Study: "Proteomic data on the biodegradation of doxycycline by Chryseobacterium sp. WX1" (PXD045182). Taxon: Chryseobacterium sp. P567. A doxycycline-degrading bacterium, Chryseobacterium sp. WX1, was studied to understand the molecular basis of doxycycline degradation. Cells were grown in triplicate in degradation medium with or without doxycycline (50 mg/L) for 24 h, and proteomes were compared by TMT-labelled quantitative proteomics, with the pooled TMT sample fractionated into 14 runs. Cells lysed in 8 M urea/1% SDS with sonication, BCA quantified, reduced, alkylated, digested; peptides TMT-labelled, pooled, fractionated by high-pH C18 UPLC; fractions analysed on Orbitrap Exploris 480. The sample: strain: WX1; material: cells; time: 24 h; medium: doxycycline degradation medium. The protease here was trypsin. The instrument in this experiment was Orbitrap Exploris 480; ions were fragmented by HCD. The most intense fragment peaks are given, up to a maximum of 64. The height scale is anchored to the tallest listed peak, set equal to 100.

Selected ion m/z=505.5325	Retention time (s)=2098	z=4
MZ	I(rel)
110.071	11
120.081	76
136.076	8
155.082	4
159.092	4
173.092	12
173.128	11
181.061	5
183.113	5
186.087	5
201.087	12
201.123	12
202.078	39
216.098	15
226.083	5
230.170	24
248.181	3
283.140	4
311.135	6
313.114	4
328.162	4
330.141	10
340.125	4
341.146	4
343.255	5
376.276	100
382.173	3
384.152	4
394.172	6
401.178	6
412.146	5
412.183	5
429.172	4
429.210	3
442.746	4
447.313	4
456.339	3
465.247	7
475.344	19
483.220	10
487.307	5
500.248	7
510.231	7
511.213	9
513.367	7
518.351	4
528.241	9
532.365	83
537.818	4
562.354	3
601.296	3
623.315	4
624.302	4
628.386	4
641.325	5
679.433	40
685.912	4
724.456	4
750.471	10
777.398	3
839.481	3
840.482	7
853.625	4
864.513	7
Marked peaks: y1 at 376.276; y3 at 532.365; imm(F) at 120.081; y4 at 679.433; whole tag at 230.170; y2 at 475.344; internal-SQ at 216.098; b2 at 201.087; internal-VT at 201.123; a2 at 173.092; internal-VT-CO at 173.128; internal-SQN at 330.141; y5 at 750.471; b6 at 528.241; b6-NH3 at 511.213; a6 at 500.248; b6-H2O at 510.231; y6 at 864.513; a5 at 401.178; internal-VT-H2O at 183.113; b5-NH3 at 412.146; b7 at 641.325; internal-NA at 186.087; b7-NH3 at 624.302; b5 at 429.172; b7-H2O at 623.315; internal-GNGV at 328.162; internal-VSQN at 429.210
Best match: AEGNGVIVTVSQNAFGVK(+229.16)
ID confidence: 99%
PTMs: a TMT 6/10/11-plex tag on K18; Elemental formula: C86[13C]4H148N23[15N]O28; Calculated mass: 2018.0999 Da; Cleavages seen: 10 of 17; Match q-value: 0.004; Stretches of unproven order: A1-E2, G3-G5, V8-Q12